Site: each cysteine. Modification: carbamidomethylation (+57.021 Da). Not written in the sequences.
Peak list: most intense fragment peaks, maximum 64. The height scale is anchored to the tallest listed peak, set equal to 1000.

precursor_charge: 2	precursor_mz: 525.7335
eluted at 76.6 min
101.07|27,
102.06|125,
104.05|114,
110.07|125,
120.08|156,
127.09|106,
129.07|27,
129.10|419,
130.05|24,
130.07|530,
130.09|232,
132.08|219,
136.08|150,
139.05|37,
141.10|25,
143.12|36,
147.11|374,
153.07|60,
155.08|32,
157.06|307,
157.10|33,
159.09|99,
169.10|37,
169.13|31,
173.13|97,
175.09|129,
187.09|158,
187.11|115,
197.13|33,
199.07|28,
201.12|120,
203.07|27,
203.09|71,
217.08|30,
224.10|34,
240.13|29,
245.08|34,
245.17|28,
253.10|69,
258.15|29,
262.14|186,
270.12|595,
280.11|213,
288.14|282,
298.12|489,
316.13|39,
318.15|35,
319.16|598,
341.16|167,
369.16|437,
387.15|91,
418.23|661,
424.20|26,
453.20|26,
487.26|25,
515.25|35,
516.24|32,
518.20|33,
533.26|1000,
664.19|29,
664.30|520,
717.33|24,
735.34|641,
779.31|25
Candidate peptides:
#1 EWAMN(deam)VGDK	near certain, 99%
Modifications: deamidation on N5
Elemental formula: C45H67N11O16S
Calculated mass: 1049.4488 Da
Precursor mass error: +3.5 ppm
Observed mass: 1049.452 Da
Order taken from the database: E1-W2
Marked peaks: 533.26 (y5); 418.23 (y4); 735.34 (y7); 319.16 (y3); 664.30 (y6); 298.12 (b2-H2O); 369.16 (b3-H2O); 129.10 (y1-H2O); 147.11 (y1); 288.14 (a2); 130.09 (y1-NH3); 262.14 (y2); 175.09 (int. AM-CO); 102.06 (a1); 104.05 (M immonium); 159.09 (W immonium); 387.15 (int. N(deam)VGD); 203.09 (int. AM); 316.13 (b2); 515.25 (y5-H2O); 157.10 (int. VG); 516.24 (y5-NH3)

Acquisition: organism=Homo sapiens. The digest was prepared with trypsin. Fragmentation used: HCD.